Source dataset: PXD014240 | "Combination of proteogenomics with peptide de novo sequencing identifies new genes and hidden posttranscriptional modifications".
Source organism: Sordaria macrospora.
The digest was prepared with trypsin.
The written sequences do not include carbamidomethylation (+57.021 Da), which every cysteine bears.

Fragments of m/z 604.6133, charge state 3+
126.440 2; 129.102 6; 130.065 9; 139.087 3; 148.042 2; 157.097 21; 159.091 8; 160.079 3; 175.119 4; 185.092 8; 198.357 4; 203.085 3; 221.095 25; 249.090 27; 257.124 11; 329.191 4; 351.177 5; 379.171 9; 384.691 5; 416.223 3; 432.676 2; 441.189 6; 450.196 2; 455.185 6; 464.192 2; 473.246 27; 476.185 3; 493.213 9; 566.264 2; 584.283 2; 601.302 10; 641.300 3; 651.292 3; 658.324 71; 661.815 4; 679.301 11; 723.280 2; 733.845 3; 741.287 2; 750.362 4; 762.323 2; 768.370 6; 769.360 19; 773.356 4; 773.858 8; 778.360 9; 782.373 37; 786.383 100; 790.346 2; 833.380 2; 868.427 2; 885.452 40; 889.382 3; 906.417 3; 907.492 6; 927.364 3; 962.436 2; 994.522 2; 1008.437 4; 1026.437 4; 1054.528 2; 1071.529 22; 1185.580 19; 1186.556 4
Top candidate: M[+15.9949]TPSGHNWVQGQGSGPR, high, 99%
Elemental formula: C75H114N26O25S
Mass error: +0.6 ppm
Intensity explained: 79%
Bonds covered: 13 of 16
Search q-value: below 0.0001
From protein: Elongation factor 3 (SMACR_03040, A0A8S8ZNZ7)
Position in protein: 983-999
Organism: Sordaria macrospora
Precursor neutral mass: 1810.818 Da
Order not shown by the fragments: M1-T2, S4-G5, G15-P16
Ion assignments: 159.091 (imm W) | 175.119 (y1) | 185.092 (b2-CH4SO) | 221.095 (a2) | 249.090 (b2) | 329.191 (y3) | 379.171 (internal PSGH) | 384.691 (y8-H2O(2+)) | 416.223 (y4) | 455.185 (b8-H2O(2+)) | 464.192 (b8(2+)) | 473.246 (y5) | 493.213 (internal PSGHN) | 584.283 (y6-NH3) | 601.302 (y6) | 641.300 (y7-NH3) | 658.324 (y7) | 661.815 (y12(2+)) | 723.280 (b7-H2O) | 733.845 (y14(2+)) | 741.287 (b7) | 762.323 (b15-NH3(2+)) | 768.370 (y8-H2O) | 769.360 (y8-NH3) | 773.356 (y15-H2O(2+)) | 773.858 (y15-NH3(2+)) | 782.373 (y15(2+)) | 786.383 (y8) | 868.427 (y9-NH3) | 885.452 (y9) | 906.417 (precursor(2+)) | 927.364 (b8) | 1008.437 (b9-H2O) | 1026.437 (b9) | 1071.529 (y10) | 1185.580 (y11)